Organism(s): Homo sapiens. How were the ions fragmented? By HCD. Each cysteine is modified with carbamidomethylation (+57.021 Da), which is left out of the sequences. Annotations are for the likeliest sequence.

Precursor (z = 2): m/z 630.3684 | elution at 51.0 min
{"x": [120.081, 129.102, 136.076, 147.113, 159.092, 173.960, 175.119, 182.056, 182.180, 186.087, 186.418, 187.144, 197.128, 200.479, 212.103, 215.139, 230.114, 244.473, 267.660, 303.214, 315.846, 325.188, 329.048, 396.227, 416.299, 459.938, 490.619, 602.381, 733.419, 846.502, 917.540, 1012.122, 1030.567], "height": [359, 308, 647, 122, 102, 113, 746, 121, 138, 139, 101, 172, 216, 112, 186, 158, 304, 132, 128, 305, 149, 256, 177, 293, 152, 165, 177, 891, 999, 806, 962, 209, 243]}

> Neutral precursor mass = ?
Computed: 1258.722 Da. Method: (m/z − 1.00728) × 2.

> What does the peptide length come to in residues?
Number of residues: 11.

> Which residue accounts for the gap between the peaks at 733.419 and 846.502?
Gap: 113.083 | Match: leucine or isoleucine (L/I) | Residue mass: 113.084

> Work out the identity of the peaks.
159.09: Imm-W; 175.12: y1; 187.14: int TL-CO; 197.13: int TL-H2O; 212.10: b3-H2O; 215.14: int TL; 230.11: b3; 303.21: y2; 325.19: b4-H2O; 396.23: b5-H2O; 416.30: y3; 602.38: y4; 733.42: y5; 846.50: y6; 917.54: y7

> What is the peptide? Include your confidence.
GATLALMWLKR [0.99]

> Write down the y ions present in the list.
y1, y2, y3, y4, y5, y6 and y7.

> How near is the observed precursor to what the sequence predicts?
Computed m/z 630.3683, giving +0.2 ppm error.

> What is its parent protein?
Glycolipid transfer protein (GLTP, Q9NZD2), residues 89 to 99.

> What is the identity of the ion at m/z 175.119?
That's y1 at m/z 175.119, in other words the last residue (R), charge 1+.